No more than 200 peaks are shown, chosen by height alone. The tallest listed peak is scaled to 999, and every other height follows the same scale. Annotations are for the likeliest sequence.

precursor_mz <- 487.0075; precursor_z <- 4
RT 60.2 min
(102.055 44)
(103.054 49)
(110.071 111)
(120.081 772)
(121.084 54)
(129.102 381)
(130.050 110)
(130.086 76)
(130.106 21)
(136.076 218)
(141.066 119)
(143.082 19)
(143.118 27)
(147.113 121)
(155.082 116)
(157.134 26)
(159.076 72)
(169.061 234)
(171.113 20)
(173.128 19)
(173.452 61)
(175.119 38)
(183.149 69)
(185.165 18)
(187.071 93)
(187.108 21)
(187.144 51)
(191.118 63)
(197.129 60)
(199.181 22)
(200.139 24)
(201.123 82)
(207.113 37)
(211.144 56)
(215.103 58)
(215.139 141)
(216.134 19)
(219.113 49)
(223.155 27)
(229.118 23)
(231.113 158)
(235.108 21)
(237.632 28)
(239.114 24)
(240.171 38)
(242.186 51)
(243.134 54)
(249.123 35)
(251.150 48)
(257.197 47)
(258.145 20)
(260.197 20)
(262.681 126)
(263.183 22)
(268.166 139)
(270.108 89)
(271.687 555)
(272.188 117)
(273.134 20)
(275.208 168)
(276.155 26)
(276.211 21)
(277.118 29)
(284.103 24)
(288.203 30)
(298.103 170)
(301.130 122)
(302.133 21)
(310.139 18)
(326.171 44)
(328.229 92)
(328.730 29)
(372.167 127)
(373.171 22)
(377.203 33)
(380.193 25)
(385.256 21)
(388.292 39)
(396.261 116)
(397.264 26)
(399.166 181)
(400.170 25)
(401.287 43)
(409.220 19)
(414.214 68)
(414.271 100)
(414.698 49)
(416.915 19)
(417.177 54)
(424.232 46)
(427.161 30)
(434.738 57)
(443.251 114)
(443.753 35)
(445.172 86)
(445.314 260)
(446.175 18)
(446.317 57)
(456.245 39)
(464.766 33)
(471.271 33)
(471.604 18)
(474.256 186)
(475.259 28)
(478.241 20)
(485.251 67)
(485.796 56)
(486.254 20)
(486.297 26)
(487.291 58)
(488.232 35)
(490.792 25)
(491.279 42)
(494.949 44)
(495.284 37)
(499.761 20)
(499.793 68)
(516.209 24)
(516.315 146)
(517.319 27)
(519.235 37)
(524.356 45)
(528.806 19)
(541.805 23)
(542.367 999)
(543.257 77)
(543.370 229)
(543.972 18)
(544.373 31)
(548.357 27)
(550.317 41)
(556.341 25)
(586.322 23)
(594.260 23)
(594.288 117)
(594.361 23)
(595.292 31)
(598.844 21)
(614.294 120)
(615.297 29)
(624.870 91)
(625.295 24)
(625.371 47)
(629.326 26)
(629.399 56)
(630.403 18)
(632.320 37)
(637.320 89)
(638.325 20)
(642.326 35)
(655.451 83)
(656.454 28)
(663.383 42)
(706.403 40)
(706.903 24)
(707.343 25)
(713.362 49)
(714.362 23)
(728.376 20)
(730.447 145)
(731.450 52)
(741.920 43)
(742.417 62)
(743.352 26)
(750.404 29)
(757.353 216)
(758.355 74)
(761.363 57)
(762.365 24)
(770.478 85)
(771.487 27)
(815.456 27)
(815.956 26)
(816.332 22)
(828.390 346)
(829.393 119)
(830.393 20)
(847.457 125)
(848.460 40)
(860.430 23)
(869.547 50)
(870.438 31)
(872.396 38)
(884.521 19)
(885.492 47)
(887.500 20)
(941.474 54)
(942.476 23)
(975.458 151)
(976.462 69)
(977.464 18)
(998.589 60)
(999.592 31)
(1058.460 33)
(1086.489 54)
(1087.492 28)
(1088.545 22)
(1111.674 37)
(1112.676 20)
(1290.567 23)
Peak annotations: {"147.113": "y1 +K", "275.208": "y2 +K", "388.292": "y3 +I", "445.314": "y4 +G", "542.367": "y5 +P", "271.687": "y5(2+)", "655.451": "y6 +L", "328.229": "y6(2+)", "770.478": "y7 +D", "869.547": "y8 +V", "998.589": "y9 +E", "499.793": "y9(2+)", "1111.674": "y10 +I", "556.341": "y10(2+)", "624.870": "y11(2+) +H", "416.915": "y11(3+)", "706.403": "y12(2+) +Y", "471.271": "y12(3+)", "741.920": "y13(2+) +A", "494.949": "y13(3+)", "815.456": "y14(2+) +F", "543.972": "y14(3+)", "187.071": "b2 +EG", "1290.567": "b11", "129.102": "y1-H2O", "130.086": "y1-NH3", "257.197": "y2-H2O", "490.792": "y9-H2O(2+)", "169.061": "b2-H2O", "298.103": "b3-H2O", "445.172": "b4-H2O", "516.209": "b5-H2O", "816.332": "b7-H2O", "1058.460": "b9-H2O", "102.055": "a1", "159.076": "a2", "143.118": "int GI-CO", "155.082": "int PG", "171.113": "int GI", "183.149": "int LP-CO", "187.108": "int VD-CO", "191.118": "int FA-CO", "201.123": "int EV-CO", "207.113": "int AY-CO", "211.144": "int LP", "215.103": "int VD", "215.139": "int IE-CO", "219.113": "int FA", "223.155": "int HI-CO", "229.118": "int EV", "235.108": "int AY", "242.186": "int IK", "243.134": "int IE", "249.123": "int EF-CO", "251.150": "int HI", "268.166": "int LPG", "273.134": "int YH-CO", "277.118": "int EF", "301.130": "int YH", "326.171": "int DLP", "372.167": "int AYH", "380.193": "int HIE", "396.261": "int PGIK", "414.214": "int YHI", "485.251": "int AYHI", "519.235": "int FAYH", "543.257": "int YHIE", "110.071": "imm(H)", "120.081": "imm(F)", "136.076": "imm(Y)", "121.084": "imm(F) M+1", "130.106": "y1-H2O M+1", "272.188": "y5(2+) M+1", "276.211": "y2 M+1", "302.133": "int YH M+1", "328.730": "y6(2+) M+1", "373.171": "int AYH M+1", "397.264": "int PGIK M+1", "446.175": "b4-H2O M+1", "446.317": "y4 M+1", "471.604": "y12(3+) M+1", "486.254": "int AYHI M+1", "495.284": "y13(3+) M+1", "543.370": "y5 M+1", "544.373": "y5 M+2", "625.371": "y11(2+) M+1", "656.454": "y6 M+1", "706.903": "y12(2+) M+1", "742.417": "y13(2+) M+1", "771.487": "y7 M+1", "815.956": "y14(2+) M+1", "999.592": "y9 M+1", "1112.676": "y10 M+1"}
Possible identities: {"EGEFAYHIEVDLPGIKK": "99%"}
Mods: none | Molecular formula: C90H137N21O27 | Calculated monoisotopic mass: 1943.9993 Da | Explained intensity: 59% | Backbone bonds with an ion: 15 of 16 | Protein: Heat shock protein Hsp20 (SMUL_0547, A0AA86AL32) | Residues: 43-59 | Organism: Sulfurospirillum multivorans | Residues the ladder does not order: E1-G2

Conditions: The study's record names Sulfurospirillum multivorans and Sulfurospirillum cavolei NBRC 109482. The sample: material: cells; extract: crude extract, short SDS gel cleanup. Proteins were digested with trypsin. Instrument used: Orbitrap Fusion. Fragmentation used: HCD.